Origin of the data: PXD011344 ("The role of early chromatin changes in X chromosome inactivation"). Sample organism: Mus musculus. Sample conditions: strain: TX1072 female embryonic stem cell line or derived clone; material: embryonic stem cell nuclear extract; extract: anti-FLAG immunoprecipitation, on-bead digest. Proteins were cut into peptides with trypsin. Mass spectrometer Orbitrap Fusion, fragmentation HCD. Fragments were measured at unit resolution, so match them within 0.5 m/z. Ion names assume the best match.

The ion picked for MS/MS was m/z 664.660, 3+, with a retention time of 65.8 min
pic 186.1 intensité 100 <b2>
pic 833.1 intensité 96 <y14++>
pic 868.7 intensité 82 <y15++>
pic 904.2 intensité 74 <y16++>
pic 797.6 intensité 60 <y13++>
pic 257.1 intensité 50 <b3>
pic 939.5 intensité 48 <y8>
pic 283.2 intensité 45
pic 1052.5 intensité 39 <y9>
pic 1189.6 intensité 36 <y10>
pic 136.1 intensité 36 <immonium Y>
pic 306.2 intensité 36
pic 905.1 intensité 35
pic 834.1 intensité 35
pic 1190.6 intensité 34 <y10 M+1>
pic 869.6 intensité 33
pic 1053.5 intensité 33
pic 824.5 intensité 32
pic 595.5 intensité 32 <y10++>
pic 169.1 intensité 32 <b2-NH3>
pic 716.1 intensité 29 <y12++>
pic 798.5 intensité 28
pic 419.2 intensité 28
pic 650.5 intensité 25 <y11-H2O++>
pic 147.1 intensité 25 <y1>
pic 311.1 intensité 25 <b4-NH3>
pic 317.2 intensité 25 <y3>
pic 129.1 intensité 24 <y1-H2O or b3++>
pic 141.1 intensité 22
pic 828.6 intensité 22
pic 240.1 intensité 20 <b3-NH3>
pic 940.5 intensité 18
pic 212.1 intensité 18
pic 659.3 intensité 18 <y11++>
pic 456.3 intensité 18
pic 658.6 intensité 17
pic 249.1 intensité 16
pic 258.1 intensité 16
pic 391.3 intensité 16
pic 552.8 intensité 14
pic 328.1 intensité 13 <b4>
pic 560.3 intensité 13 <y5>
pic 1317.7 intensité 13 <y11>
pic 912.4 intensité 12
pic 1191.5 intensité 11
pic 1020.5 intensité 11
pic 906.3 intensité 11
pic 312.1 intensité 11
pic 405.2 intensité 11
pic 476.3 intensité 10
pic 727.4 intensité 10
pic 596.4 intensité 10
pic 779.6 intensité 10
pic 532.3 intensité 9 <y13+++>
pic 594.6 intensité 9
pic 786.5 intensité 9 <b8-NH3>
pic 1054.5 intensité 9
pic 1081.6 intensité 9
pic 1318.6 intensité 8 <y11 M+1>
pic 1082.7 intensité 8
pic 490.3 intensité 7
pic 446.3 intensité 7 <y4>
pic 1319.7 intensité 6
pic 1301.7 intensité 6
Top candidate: ANAAAYLQHLCFENEGIK (confident)
Formula: C88H134N24O27S
Calculated mass: 1990.9571 Da
Intensity explained: 61%
Backbone bonds with an ion: 13 of 17
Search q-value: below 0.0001